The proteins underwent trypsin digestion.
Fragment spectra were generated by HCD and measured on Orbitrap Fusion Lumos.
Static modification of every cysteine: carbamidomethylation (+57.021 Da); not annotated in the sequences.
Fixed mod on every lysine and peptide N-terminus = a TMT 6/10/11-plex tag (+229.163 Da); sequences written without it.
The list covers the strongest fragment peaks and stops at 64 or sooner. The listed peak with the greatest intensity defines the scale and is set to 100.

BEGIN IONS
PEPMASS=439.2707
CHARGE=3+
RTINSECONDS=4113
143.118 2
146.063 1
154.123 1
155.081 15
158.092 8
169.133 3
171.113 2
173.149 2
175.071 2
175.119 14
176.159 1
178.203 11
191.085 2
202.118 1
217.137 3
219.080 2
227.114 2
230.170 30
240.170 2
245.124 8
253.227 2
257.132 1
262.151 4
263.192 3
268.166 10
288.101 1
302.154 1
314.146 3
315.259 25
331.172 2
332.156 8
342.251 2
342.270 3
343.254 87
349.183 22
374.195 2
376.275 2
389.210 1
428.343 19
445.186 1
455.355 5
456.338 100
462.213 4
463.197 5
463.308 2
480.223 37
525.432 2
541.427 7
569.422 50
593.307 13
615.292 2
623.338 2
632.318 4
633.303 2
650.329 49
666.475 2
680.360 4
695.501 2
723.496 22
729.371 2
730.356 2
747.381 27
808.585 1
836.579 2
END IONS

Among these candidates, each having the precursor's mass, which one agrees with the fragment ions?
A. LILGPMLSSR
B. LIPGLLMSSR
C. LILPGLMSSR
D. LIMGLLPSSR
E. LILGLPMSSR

Option C: LILPGLMSSR.

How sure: 99%
Peak labels: 456.338 = b2+ | 343.254 = b1+ | 569.422 = b3+ | 650.329 = y6+ | 480.223 = y4+ | 230.170 = tag ion | 747.381 = y7+ | 315.259 = a1+ | 723.496 = b5+ | 349.183 = y3+ | 428.343 = a2+ | 155.081 = internal PG | 175.119 = y1+ | 593.307 = y5+ | 268.166 = internal LPG | 158.092 = y1-NH3+ | 332.156 = y3-NH3+ | 245.124 = y2-NH3+ | 541.427 = a3+ | 463.197 = y4-NH3+ | 262.151 = y2+ | 632.318 = y6-H2O+ | 462.213 = y4-H2O+ | 666.475 = b4+ | 374.195 = y7++ | 143.118 = internal GL-CO | 219.080 = internal MS | 633.303 = y6-NH3+ | 729.371 = y7-H2O+ | 331.172 = y3-H2O+ | 171.113 = internal GL | 836.579 = b6+ | 695.501 = a5+ | 175.071 = internal SS | 191.085 = internal MS-CO | 730.356 = y7-NH3+ | 808.585 = a6+ | 302.154 = internal GLM